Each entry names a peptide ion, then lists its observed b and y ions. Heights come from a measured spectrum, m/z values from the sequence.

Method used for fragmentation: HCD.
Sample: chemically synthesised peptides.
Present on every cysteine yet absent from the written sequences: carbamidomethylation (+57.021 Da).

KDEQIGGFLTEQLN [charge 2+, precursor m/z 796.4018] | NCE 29
    m=988.510 i=100 <b9>
    m=614.314 i=98 <b5>
    m=246.145 i=97 <y2>
    m=133.061 i=70 <y1>
    m=875.426 i=68 <b8>
    m=1089.557 i=54 <b10>
    m=1346.659 i=53 <b12>
    m=1218.600 i=45 <b11>
    m=730.375 i=38 <b13²⁺>
    m=374.203 i=30 <y3>
    m=545.282 i=30 <b10²⁺>
    m=673.833 i=30 <b12²⁺>
    m=501.230 i=26 <b4>
    m=609.804 i=24 <b11²⁺>
    m=728.357 i=21 <b7>
    m=671.336 i=18 <b6>
    m=604.294 i=15 <y5>
    m=244.129 i=11 <b2>
    m=717.378 i=11 <y6>
    m=503.246 i=9 <y4>
    m=978.489 i=9 <y9>
    m=438.217 i=5 <b8²⁺>
    m=494.759 i=5 <b9²⁺>
    m=1091.573 i=4 <y10>
    m=864.446 i=3 <y7>
    m=921.468 i=3 <y8>
    m=1459.743 i=3 <b13>

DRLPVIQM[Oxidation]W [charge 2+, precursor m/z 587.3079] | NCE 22
    m=694.425 i=100 <b6>
    m=352.133 i=84 <y2>
    m=485.263 i=81 <b8²⁺>
    m=822.483 i=75 <b7>
    m=581.341 i=64 <b5>
    m=480.191 i=56 <y3>
    m=969.519 i=45 <b8>
    m=205.097 i=40 <y1>
    m=593.275 i=33 <y4>
    m=385.219 i=26 <b3>
    m=411.745 i=23 <b7²⁺>
    m=789.396 i=17 <y6>
    m=272.135 i=9 <b2>
    m=902.480 i=6 <y7>
    m=347.716 i=2 <b6²⁺>
    m=482.272 i=2 <b4>
    m=692.344 i=1 <y5>

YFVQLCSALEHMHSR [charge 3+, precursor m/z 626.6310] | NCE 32
    m=311.139 i=100 <b2>
    m=784.377 i=98 <y13²⁺>
    m=670.814 i=95 <y11²⁺>
    m=614.271 i=61 <y10²⁺>
    m=667.309 i=54 <y5>
    m=734.843 i=47 <y12²⁺>
    m=796.352 i=44 <y6>
    m=1067.505 i=42 <y9>
    m=1227.536 i=39 <y10>
    m=530.250 i=32 <y4>
    m=399.210 i=29 <y3>
    m=909.436 i=29 <y7>
    m=980.473 i=24 <y8>
    m=1340.620 i=24 <y11>
    m=262.151 i=20 <y2>
    m=534.256 i=20 <y9²⁺>
    m=857.911 i=19 <y14²⁺>
    m=175.119 i=15 <y1>
    m=490.740 i=12 <y8²⁺>
    m=410.207 i=8 <b3>
    m=455.222 i=8 <y7²⁺>

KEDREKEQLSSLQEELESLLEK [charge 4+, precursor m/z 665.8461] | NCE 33
    m=722.376 i=100 <b12²⁺>
    m=718.398 i=89 <y6>
    m=589.356 i=75 <y5>
    m=665.833 i=65 <b11²⁺>
    m=786.410 i=62 <b6>
    m=831.482 i=54 <y7>
    m=915.453 i=46 <b7>
    m=389.239 i=42 <y3>
    m=850.926 i=42 <b14²⁺>
    m=276.155 i=41 <y2>
    m=258.145 i=26 <b2>
    m=147.113 i=24 <y1>
    m=524.606 i=23 <b13³⁺>
    m=578.801 i=21 <b9²⁺>
    m=960.525 i=21 <y8>
    m=622.318 i=20 <b10²⁺>
    m=502.324 i=19 <y4>
    m=1089.567 i=19 <y9>
    m=567.620 i=18 <b14³⁺>
    m=416.245 i=13 <y7²⁺>
    m=648.329 i=13 <b16³⁺>
    m=610.634 i=10 <b15³⁺>
    m=481.919 i=8 <b12³⁺>
    m=658.315 i=7 <b5>
    m=373.172 i=6 <b3>
    m=444.225 i=6 <b11³⁺>
    m=522.259 i=6 <b8²⁺>
    m=609.317 i=5 <y10²⁺>
    m=709.375 i=5 <y12²⁺>
    m=971.989 i=5 <b16²⁺>
    m=458.230 i=3 <b7²⁺>
    m=1043.512 i=3 <b8>
    m=529.273 i=2 <b4>
    m=691.343 i=2 <b17³⁺>
    m=1036.511 i=1 <b17²⁺>
    m=1080.027 i=1 <b18²⁺>
    m=1136.569 i=1 <b19²⁺>
    m=1156.596 i=1 <b9>

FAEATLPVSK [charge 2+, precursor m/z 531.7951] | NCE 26
    m=219.113 i=100 <b2>
    m=844.477 i=92 <y8>
    m=430.266 i=70 <y4>
    m=715.435 i=60 <y7>
    m=644.398 i=45 <y6>
    m=348.155 i=32 <b3>
    m=915.515 i=25 <y9>
    m=543.350 i=19 <y5>
    m=419.193 i=12 <b4>
    m=234.145 i=10 <y2>
    m=147.113 i=4 <y1>
    m=422.742 i=4 <y8²⁺>
    m=458.261 i=3 <y9²⁺>
    m=520.240 i=3 <b5>
    m=633.324 i=3 <b6>
    m=322.703 i=2 <y6²⁺>
    m=333.213 i=2 <y3>

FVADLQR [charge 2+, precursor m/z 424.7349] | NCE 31
    m=602.326 i=100 <y5>
    m=416.262 i=37 <y3>
    m=701.394 i=19 <y6>
    m=531.289 i=13 <y4>
    m=175.119 i=10 <y1>
    m=247.144 i=8 <b2>
    m=303.178 i=2 <y2>

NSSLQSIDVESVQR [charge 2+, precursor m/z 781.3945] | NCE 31
    m=1032.532 i=100 <y9>
    m=832.416 i=76 <y7>
    m=1160.591 i=59 <y10>
    m=945.500 i=38 <y8>
    m=202.082 i=36 <b2>
    m=717.389 i=34 <y6>
    m=489.278 i=25 <y4>
    m=618.321 i=25 <y5>
    m=289.114 i=17 <b3>
    m=1273.675 i=16 <y11>
    m=175.119 i=11 <y1>
    m=1360.707 i=10 <y12>
    m=303.178 i=9 <y2>
    m=402.198 i=6 <b4>
    m=617.289 i=3 <b6>
    m=530.257 i=2 <b5>